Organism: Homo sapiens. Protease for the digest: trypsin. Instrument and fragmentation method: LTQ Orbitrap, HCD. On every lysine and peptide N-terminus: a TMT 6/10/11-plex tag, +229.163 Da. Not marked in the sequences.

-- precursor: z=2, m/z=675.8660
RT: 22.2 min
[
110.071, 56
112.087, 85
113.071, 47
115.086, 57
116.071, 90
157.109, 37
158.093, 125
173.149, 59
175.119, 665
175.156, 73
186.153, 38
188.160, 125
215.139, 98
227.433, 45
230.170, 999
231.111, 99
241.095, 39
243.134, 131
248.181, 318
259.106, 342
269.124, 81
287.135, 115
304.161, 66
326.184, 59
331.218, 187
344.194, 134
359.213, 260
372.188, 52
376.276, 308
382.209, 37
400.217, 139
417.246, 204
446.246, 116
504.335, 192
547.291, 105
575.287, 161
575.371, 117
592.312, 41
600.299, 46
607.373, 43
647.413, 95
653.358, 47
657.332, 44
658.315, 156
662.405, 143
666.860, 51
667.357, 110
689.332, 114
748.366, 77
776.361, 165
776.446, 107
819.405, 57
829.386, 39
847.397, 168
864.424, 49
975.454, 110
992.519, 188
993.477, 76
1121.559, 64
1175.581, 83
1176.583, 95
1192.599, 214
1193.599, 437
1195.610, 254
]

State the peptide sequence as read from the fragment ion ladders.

Since the precursor at m/z 675.8660 has charge 2+, its neutral mass is 1349.717 Da.

Starting from water plus a proton (19.018), the y series reads from the C-terminus:
y1 376.276: +357.258 = K(+229.16)
y2 504.335: +128.059 = Q
y3 575.371: +71.036 = A
y4 662.405: +87.034 = S
y5 776.446: +114.041 = N
y7 992.519: +216.073 = perhaps D + T, or E + S (order unknown)
Whole peptide (MH+) minus the last y ion: 358.21 = E with the terminal +229.16

Series: b; read from: N-terminus; start: a proton (1.007):
b1 359.213: +358.206 = E with the terminal +229.16
b2 446.246: +87.033 = S
b3 575.287: +129.041 = E
b4 689.332: +114.045 = N
b5 776.361: +87.029 = S
b6 847.397: +71.036 = A
b7 975.454: +128.057 = Q
Subtract the last b ion from the whole peptide (MH+, less water): 357.26 = K(+229.16)

Assigned peptide ESENSAQK, theoretical mass 1349.719 Da.

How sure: 0.99
Peaks accounted for:
376.276: y1+
504.335: y2+
575.371: y3+
662.405: y4+
776.446: y5+
992.519: y7+
359.213: b1+
446.246: b2+
575.287: b3+
689.332: b4+
776.361: b5+
847.397: b6+
975.454: b7+
829.386: b6-H2O+
331.218: a1+
547.291: a3+
748.366: a5+
819.405: a6+
666.860: precursor-H2O++
667.357: precursor-NH3++
269.124: int. SAQ-H2O
287.135: int. SAQ
230.170: whole tag